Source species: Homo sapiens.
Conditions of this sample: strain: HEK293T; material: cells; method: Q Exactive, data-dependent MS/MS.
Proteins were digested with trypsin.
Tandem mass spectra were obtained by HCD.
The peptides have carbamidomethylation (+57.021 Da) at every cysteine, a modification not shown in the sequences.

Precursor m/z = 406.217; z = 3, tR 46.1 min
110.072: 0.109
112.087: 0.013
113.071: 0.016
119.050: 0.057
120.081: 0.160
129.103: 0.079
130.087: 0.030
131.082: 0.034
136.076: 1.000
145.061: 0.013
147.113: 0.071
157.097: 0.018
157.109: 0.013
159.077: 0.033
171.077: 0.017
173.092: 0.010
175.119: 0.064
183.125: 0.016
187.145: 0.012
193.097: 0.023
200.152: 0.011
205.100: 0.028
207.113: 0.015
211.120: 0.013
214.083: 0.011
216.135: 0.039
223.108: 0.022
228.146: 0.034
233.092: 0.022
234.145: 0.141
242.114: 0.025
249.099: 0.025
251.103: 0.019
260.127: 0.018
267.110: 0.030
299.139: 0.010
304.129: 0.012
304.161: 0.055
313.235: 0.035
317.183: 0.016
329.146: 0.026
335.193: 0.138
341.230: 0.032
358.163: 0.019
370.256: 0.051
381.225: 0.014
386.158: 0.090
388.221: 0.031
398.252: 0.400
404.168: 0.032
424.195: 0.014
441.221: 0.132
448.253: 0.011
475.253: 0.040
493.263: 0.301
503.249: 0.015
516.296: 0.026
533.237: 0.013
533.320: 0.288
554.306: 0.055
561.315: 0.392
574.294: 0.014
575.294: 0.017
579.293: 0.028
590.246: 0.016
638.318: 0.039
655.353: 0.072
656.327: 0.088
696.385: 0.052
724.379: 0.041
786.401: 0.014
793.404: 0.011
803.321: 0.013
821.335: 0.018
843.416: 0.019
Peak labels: 147.113 is y(1), 234.145 is y(2), 335.193 is y(3), 493.263 is y(5), 656.327 is y(6), 228.146 is b(2), 341.230 is b(3), 398.252 is b(4), 561.315 is b(5), 724.379 is b(6), 129.103 is y(1)-H2O, 130.087 is y(1)-NH3, 216.135 is y(2)-H2O, 317.183 is y(3)-H2O, 388.221 is y(4)-H2O, 475.253 is y(5)-H2O, 638.318 is y(6)-H2O, 211.120 is b(2)-NH3, 381.225 is b(4)-NH3, 793.404 is b(7)-H2O, 200.152 is a(2), 313.235 is a(3), 370.256 is a(4), 533.320 is a(5), 696.385 is a(6), 131.082 is internal SA-CO, 159.077 is internal SA, 173.092 is internal AT, 223.108 is internal YS-CO, 233.092 is internal YS-H2O, 251.103 is internal YS, 112.087 is imm R-NH3, 136.076 is imm Y
Rank 1: RAIGYYSATSK - almost certain
Mods: none | Elemental formula: C54H85N15O17 | Matched intensity: 72% | Backbone bonds with an ion: 8 of 10 | Taxon: Homo sapiens | Precursor neutral mass: 1215.629 Da